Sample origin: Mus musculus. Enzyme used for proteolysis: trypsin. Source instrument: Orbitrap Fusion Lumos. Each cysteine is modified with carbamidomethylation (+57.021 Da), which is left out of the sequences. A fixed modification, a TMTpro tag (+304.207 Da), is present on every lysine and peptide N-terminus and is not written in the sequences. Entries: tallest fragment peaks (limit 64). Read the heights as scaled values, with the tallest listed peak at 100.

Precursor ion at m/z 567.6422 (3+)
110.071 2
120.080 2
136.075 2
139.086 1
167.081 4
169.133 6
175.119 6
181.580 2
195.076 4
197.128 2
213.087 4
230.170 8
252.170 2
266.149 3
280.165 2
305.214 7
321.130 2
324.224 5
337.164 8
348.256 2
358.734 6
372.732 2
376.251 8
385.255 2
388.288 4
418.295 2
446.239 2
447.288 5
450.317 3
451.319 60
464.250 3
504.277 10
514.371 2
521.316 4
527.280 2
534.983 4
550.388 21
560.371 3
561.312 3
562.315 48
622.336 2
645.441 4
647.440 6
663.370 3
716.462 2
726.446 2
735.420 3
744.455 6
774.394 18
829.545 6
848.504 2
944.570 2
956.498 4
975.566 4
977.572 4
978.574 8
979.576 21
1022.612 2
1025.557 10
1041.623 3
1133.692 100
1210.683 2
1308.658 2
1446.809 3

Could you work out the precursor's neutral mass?
Result 1699.905 Da; calc: (m/z − 1.00728) × 3.

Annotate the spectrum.
451.319 → y1
550.388 → y2
647.440 → y3
324.224 → y3 2+
376.251 → b1
447.288 → b2
562.315 → b3
774.394 → b5
716.462 → y4-H3PO4
358.734 → y4-H3PO4 2+
829.545 → y5-H3PO4
944.570 → y6-H3PO4
1041.623 → y7-H3PO4
521.316 → y7-H3PO4 2+
956.498 → b7-H3PO4
348.256 → a1
534.983 → p-H3PO4 3+
169.133 → PV-CO internal
197.128 → PV internal
213.087 → DP internal
305.214 → intact tag

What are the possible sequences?
AADPDLS[+79.9663]PVK
Confidence: 0.99

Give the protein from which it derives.
Methyl-CpG-binding domain protein 1 (Mbd1, Q9Z2E2), residues 550 to 559.